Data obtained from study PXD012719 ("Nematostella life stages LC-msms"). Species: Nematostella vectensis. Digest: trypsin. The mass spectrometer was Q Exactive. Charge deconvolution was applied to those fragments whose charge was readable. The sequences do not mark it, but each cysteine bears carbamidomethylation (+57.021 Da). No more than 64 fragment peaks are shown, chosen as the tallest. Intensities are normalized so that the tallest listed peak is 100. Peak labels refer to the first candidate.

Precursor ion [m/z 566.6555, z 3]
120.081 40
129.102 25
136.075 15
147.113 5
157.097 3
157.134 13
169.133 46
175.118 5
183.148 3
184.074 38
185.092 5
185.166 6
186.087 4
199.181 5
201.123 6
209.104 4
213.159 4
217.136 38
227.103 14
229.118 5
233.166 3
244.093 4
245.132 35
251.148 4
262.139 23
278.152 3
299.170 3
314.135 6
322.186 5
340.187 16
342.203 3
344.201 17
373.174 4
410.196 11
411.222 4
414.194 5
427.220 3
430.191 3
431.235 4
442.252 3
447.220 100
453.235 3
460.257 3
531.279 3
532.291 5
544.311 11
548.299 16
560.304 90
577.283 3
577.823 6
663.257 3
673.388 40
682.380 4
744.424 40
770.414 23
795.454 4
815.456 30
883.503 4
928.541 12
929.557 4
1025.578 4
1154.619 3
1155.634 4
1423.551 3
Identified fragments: y(1)-H2O 129.102, y(1) 147.113, internal SP-CO 157.097, internal SP 185.092, internal VL-CO 185.166, internal GQ 186.087, internal LS 201.123, internal VL 213.159, a(2) 217.136, internal PE 227.103, internal QD 244.093, b(2) 245.132, y(2) 262.139, internal LGQ 299.170, internal SPE 314.135, internal PEL 340.187, b(3) 344.201, y(3)-NH3 373.174, internal PELA 411.222, internal LSPE 427.220, y(4)-NH3 430.191, internal MVLS 431.235, y(4) 447.220, b(5) 544.311, y(5) 560.304, y(11)²⁺ 577.823, y(6) 673.388, y(7) 744.424, b(7) 770.414, y(8) 815.456, b(8) 883.503, y(9) 928.541, b(10) 1025.578
Candidates, best first:
* LMVLSPELAAILGQDK, probability 99%
Theoretical neutral mass: 1696.9433 Da | Mass error: +0.8 ppm | Cleavages seen: 11 of 15 | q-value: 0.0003 | Stretches of unproven order: L1-M2, L4-S5, P6-E7, G13-Q14